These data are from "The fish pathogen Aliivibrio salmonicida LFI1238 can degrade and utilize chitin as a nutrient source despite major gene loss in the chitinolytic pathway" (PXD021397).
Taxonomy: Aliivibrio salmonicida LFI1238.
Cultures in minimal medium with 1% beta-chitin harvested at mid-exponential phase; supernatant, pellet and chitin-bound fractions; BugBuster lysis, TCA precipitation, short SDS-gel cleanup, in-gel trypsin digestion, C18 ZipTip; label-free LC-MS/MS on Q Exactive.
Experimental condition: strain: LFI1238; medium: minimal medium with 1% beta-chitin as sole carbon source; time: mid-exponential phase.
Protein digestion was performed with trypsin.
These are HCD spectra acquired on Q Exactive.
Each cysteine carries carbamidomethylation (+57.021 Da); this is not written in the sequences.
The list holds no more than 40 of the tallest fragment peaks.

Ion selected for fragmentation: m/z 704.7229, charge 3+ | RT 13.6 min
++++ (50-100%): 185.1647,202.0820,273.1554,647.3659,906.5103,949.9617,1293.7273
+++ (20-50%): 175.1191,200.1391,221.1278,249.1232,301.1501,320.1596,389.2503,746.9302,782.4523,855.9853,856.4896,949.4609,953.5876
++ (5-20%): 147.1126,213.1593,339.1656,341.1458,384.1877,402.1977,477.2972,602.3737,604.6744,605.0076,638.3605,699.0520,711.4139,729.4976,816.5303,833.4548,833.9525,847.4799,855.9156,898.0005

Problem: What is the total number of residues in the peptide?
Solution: Peptide length = 20 residues.

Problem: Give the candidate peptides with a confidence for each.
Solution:
- SGGVTFAAKPQDHSLKVNKK [99%]

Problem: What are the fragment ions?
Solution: 147.1126 y1, 389.2503 y3, 729.4976 y6, 816.5303 y7, 953.5876 y8, 477.2972 y8²⁺, 1293.7273 y11, 647.3659 y11²⁺, 711.4139 y12²⁺, 746.9302 y13²⁺, 782.4523 y14²⁺, 855.9853 y15²⁺, 906.5103 y16²⁺, 202.0820 b3, 301.1501 b4, 402.1977 b5, 638.3605 y11-H2O²⁺, 847.4799 y15-NH3²⁺, 898.0005 y16-NH3²⁺, 384.1877 b5-H2O, 273.1554 a4, 699.0520 precursor-NH3³⁺, 200.1391 int(AK), 221.1278 int(TF-CO), 249.1232 int(TF), 320.1596 int(TFA), 341.1458 int(PQD), 856.4896 y15²⁺ isotope